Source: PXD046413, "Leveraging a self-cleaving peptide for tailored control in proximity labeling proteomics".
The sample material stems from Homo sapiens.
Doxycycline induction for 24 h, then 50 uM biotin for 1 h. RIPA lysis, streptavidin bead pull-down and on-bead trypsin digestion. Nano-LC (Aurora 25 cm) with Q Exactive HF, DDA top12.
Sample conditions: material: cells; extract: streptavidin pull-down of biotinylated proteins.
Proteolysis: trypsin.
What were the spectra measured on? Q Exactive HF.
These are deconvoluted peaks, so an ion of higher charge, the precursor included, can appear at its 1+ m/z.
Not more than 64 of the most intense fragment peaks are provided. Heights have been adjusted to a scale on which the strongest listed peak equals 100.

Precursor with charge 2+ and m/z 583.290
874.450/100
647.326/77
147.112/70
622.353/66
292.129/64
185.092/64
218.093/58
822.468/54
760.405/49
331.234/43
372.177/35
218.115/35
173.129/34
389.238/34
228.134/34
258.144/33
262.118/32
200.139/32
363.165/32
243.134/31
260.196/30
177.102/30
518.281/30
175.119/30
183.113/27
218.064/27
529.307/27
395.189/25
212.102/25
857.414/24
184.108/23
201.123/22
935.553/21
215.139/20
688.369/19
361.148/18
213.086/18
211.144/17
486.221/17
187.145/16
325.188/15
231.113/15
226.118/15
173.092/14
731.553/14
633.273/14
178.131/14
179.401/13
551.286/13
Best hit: SGFNLEELEK
Probability correct: 99%
Modified residues: none
Formula: C51H80N12O19
Theoretical neutral mass: 1164.5663 Da
Intensity explained: 34%
Cleavages seen: 6 of 9
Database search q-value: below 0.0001
Source protein: Guanine nucleotide-binding protein-like 3 (GNL3, Q9BVP2)
Protein positions: 425-434
Order taken from the database: S1-F3, L8-E9
Peak labels:
874.450/100 <y7>
647.326/77 <y5>
147.112/70 <y1>
622.353/66 <unknown>
292.129/64 <b3>
185.092/64 <unknown>
218.093/58 <unknown>
822.468/54 <unknown>
760.405/49 <y6>
331.234/43 <unknown>
372.177/35 <int LEE>
218.115/35 <unknown>
173.129/34 <unknown>
389.238/34 <y3>
228.134/34 <unknown>
258.144/33 <y2-H2O>
262.118/32 <unknown>
200.139/32 <unknown>
363.165/32 <unknown>
243.134/31 <unknown>
260.196/30 <unknown>
177.102/30 <unknown>
518.281/30 <y4>
175.119/30 <unknown>
183.113/27 <unknown>
218.064/27 <unknown>
529.307/27 <unknown>
395.189/25 <unknown>
212.102/25 <unknown>
857.414/24 <y7-NH3>
184.108/23 <unknown>
201.123/22 <unknown>
935.553/21 <unknown>
215.139/20 <unknown>
688.369/19 <unknown>
361.148/18 <unknown>
213.086/18 <unknown>
211.144/17 <unknown>
486.221/17 <int NLEE>
187.145/16 <unknown>
325.188/15 <unknown>
231.113/15 <unknown>
226.118/15 <unknown>
173.092/14 <unknown>
731.553/14 <unknown>
633.273/14 <unknown>
178.131/14 <unknown>
179.401/13 <unknown>
551.286/13 <unknown>